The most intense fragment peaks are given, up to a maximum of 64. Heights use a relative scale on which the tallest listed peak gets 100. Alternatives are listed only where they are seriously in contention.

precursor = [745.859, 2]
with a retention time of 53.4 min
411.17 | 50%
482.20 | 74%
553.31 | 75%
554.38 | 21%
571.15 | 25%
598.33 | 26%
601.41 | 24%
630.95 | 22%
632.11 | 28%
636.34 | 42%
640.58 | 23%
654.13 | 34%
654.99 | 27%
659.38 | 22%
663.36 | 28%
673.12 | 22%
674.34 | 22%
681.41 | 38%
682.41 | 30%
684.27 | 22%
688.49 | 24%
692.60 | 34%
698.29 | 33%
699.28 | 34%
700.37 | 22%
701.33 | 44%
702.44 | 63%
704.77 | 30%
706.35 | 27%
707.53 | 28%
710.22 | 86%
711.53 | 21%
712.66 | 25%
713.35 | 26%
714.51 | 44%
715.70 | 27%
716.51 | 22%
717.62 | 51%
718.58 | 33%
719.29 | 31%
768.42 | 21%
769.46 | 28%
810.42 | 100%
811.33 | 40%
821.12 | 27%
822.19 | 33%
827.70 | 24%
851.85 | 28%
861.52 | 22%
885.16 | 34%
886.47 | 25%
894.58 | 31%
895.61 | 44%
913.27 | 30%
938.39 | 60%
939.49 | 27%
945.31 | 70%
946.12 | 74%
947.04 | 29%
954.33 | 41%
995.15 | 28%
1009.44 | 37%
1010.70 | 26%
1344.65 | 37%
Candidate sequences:
1. [Gln->pyro-Glu]-QALDAAQSSQDFVK [very strong]
Mods: cyclisation to pyroglutamate on the N-terminus; Matched intensity: 31%; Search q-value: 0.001; Protein: 2-oxoglutarate dehydrogenase subunit (TCDM_07647, V5BIL1); Residues: 541-554; Order taken from the database: Q1-L3, Q10-V13
Marked peaks: 636.34 -> y_5, 810.42 -> y_7, 938.39 -> y_8, 1009.44 -> y_9, 598.33 -> y_11(2+), 411.17 -> b_4, 482.20 -> b_5, 553.31 -> b_6, 681.41 -> b_7, 768.42 -> b_8, 1344.65 -> b_13, 706.35 -> y_6-17, 663.36 -> b_7-18, 554.38 -> b_6+i, 811.33 -> y_7+i, 939.49 -> y_8+i

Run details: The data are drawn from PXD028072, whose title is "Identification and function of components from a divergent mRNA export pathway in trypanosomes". The sample was prepared from Trypanosoma cruzi Dm28c. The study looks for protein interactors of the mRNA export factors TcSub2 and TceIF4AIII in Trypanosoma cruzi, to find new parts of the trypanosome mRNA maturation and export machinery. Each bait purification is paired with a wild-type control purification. Experimental condition: strain: Dm28c; genotype: wild type. Proteins were proteolysed with trypsin. The data come from LTQ Orbitrap XL ETD. Fragment masses are of low resolution, good to about 0.5 m/z.